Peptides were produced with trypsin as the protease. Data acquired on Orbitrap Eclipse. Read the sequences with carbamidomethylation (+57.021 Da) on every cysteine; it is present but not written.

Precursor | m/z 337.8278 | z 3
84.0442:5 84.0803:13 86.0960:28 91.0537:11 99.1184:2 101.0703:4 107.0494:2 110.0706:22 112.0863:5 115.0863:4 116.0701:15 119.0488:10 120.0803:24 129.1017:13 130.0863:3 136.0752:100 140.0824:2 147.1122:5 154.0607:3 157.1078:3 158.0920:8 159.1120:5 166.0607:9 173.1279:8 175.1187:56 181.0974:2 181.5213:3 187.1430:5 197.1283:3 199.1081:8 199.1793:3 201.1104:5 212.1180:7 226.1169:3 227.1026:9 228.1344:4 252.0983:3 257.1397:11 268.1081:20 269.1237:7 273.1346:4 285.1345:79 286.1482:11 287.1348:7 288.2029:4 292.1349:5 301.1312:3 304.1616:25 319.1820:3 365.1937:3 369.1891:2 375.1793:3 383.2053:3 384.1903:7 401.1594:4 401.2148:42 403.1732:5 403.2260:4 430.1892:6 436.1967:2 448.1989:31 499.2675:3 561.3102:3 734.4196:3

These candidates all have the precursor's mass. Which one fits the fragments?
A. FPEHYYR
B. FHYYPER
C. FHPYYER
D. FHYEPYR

Candidate B: FHYYPER. b and y ions matched to peaks: 1 for A, 6 for B, 3 for C and 3 for D.

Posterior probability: 99%
Assignments:
175.1187	y1
304.1616	y2
401.2148	y3
201.1104	y3++
285.1345	b2
448.1989	b3
157.1078	y1-H2O
158.0920	y1-NH3
286.1482	y2-H2O
287.1348	y2-NH3
383.2053	y3-H2O
384.1903	y3-NH3
430.1892	b3-H2O
257.1397	a2
199.1081	int PE-CO
227.1026	int PE
273.1346	int HY-CO
301.1312	int HY
84.0442	imm(E-H2O)
110.0706	imm(H)
112.0863	imm(R-NH3)
120.0803	imm(F)
136.0752	imm(Y)